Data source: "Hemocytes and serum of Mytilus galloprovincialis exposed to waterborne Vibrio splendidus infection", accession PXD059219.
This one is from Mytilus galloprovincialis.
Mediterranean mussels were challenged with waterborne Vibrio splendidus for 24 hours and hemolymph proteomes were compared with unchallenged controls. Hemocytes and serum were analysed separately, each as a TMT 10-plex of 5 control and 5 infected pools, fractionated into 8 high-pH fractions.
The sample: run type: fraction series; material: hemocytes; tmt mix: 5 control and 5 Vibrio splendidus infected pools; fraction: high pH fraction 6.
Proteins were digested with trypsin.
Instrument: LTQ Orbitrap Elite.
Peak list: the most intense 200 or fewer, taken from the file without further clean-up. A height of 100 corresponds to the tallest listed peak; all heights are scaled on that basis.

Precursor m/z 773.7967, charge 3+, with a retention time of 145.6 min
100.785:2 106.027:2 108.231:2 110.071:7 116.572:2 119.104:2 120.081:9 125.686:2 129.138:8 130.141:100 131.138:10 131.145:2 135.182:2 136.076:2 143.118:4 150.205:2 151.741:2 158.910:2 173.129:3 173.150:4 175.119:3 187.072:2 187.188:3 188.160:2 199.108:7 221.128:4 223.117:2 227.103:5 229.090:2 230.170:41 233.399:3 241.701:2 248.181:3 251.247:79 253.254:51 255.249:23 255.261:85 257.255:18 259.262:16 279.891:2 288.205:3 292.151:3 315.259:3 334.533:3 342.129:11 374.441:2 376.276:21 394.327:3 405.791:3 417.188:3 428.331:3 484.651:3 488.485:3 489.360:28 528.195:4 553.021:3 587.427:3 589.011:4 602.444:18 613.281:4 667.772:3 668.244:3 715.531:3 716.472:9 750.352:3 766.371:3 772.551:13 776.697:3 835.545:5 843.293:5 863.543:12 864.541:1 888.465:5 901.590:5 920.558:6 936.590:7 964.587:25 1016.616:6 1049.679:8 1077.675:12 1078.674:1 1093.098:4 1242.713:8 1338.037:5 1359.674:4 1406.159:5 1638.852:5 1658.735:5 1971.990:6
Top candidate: (+229.16)-K(+229.16)EFTLPEDEGLLLK(+229.16) 99%
Mods: a TMT 6/10/11-plex tag on the N-terminus, a TMT 6/10/11-plex tag on K1 and a TMT 6/10/11-plex tag on K14
Chemical formula: C99[13C]12H182N19[15N]3O30
Calculated monoisotopic mass: 2318.3706 Da
Error: -1.0 ppm
Bonds covered: 11 of 13
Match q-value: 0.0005
Order not shown by the fragments: P6-E7, E9-G10
Peak annotations: 120.081 (imm F), 129.138 (reporter ion), 130.141 (reporter ion), 131.138 (reporter ion), 131.145 (reporter ion), 230.170 (cleaved tag), 342.129 (int. PED), 376.276 (y1), 489.360 (y2), 528.195 (int. PEDEG), 587.427 (b1), 602.444 (y3), 715.531 (y4), 716.472 (b2), 835.545 (a3), 863.543 (b3), 864.541 (b3 iso1), 901.590 (y6), 936.590 (a4), 964.587 (b4), 1016.616 (y7), 1049.679 (a5), 1077.675 (b5), 1078.674 (b5 iso1), 1242.713 (y9)